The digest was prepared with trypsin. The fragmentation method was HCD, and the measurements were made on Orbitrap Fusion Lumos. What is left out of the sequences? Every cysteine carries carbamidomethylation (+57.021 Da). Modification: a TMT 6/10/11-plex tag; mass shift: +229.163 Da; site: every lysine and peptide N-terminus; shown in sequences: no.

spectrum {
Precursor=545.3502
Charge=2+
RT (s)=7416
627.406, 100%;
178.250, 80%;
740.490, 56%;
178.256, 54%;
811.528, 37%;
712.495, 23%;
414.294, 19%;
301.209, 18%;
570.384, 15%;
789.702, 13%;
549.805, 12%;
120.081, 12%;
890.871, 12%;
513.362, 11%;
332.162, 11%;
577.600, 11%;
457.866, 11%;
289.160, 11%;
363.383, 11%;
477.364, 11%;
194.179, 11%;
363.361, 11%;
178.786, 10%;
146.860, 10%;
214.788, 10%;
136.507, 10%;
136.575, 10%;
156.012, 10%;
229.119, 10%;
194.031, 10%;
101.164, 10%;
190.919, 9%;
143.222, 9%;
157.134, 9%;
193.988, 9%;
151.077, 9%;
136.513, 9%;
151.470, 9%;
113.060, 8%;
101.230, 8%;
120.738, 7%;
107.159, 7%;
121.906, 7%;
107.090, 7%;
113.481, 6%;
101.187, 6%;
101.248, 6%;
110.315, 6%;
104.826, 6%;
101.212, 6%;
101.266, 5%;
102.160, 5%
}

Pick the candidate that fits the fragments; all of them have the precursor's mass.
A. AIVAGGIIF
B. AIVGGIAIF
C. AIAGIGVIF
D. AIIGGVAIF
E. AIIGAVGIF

Which one? B, AIVGGIAIF.

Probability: 99%
Peak labels:
m/z 627.41: b5
m/z 740.49: b6
m/z 811.53: b7
m/z 712.50: a6
m/z 414.29: b2
m/z 301.21: b1
m/z 570.38: b4
m/z 120.08: immonium F
m/z 513.36: b3